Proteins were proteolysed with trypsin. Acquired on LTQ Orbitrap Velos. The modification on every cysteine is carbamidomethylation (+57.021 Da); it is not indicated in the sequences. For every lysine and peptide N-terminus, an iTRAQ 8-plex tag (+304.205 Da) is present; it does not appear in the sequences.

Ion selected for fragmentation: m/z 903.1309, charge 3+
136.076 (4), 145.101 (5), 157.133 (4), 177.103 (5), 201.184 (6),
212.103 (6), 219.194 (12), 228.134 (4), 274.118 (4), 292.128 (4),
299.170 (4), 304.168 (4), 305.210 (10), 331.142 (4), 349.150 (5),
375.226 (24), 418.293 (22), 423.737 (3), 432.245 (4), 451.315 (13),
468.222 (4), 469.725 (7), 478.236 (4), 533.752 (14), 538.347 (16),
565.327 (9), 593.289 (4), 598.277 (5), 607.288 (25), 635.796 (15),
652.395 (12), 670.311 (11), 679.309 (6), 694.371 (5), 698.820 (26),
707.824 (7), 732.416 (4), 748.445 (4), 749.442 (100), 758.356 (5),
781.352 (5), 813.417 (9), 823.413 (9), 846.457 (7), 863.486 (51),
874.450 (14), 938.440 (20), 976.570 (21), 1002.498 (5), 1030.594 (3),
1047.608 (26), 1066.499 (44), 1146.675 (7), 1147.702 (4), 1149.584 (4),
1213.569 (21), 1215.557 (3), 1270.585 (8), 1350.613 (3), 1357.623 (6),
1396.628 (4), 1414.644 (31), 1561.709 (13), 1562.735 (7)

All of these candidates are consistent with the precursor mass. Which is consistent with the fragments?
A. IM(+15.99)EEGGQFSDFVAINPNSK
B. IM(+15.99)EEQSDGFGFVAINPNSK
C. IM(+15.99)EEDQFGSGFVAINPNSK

Answer: C
Matched b and y ions stand at 16 for A, 17 for B and 21 for C.

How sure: 99%
What each peak is:
451.315	y1
538.347	y2
652.395	y3
749.442	y4
375.226	y4²⁺
863.486	y5
432.245	y5²⁺
976.570	y6
1047.608	y7
1146.675	y8
418.293	b1
565.327	b2
694.371	b3
823.413	b4
938.440	b5
1066.499	b6
1213.569	b7
1270.585	b8
1357.623	b9
1414.644	b10
1561.709	b11
732.416	y4-NH3
846.457	y5-NH3
423.737	y5-NH3²⁺
1002.498	b6-CH4SO
1396.628	b10-H2O
212.103	int(NP)
228.134	int(IN)
274.118	int(FGS-H2O)
292.128	int(FGS)
299.170	int(AIN)
349.150	int(FGSG)
305.210	tag ion